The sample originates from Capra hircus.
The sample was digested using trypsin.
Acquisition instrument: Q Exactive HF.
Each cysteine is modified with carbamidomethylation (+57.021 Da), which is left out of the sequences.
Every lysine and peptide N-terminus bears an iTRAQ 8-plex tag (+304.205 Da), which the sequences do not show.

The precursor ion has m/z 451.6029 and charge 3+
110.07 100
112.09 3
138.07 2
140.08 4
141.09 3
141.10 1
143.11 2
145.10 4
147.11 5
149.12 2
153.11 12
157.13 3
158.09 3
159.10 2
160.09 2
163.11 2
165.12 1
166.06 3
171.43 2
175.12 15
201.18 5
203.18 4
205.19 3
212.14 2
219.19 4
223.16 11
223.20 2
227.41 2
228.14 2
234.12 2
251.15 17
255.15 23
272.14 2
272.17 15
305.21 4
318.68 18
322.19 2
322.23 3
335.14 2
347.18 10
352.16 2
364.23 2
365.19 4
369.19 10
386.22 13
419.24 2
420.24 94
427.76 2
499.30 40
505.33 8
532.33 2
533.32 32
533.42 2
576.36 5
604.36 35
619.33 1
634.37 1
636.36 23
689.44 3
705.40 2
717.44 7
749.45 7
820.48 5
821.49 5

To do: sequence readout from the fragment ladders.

The precursor is at m/z 451.6029, its charge is 3+, and its neutral mass is 1351.787 Da.

y-ion ladder, read starting at the C-terminus, from H2O plus a proton (19.018):
y1 175.12: +156.10 = R
y2 272.17: +97.05 = P
y3 386.22: +114.05 = N
y4 499.30: +113.08 = L/I
y5 636.36: +137.06 = H
y6 749.45: +113.09 = L/I
y7 820.48: +71.03 = A
Step from the last y ion to MH+: 532.31 = a gap (could be D + L/I, or E + V, or M + P, after taking off the terminal +304.21, in either order)

b ladder as read from the N-terminus, with a proton (1.007) as the base:
b1 420.24: +419.23 = D with the terminal +304.21
b2 533.32: +113.08 = L/I
b3 604.36: +71.04 = A
b4 717.44: +113.08 = L/I

Matched peptide: DIALHLNPR. Calculated mass: 1351.788 Da. The ladders do not distinguish L from I.

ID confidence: very high
Peak labels: imm. H 110.07 | b1 420.24 | y4 499.30 | b3 604.36 | b2 533.32 | y5 636.36 | y2-NH3 255.15 | y5^2+ 318.68 | int LH 251.15 | y1 175.12 | y2 272.17 | y3 386.22 | int LH-CO 223.16 | y3-NH3 369.19 | a2 505.33 | b4 717.44 | y6 749.45 | a3 576.36 | y7 820.48 | int HLN 365.19 | y1-NH3 158.09 | imm. R-NH3 112.09 | int LHL 364.23 | int LN 228.14 | int ALH 322.19 | b5^2+ 427.76 | y5-NH3 619.33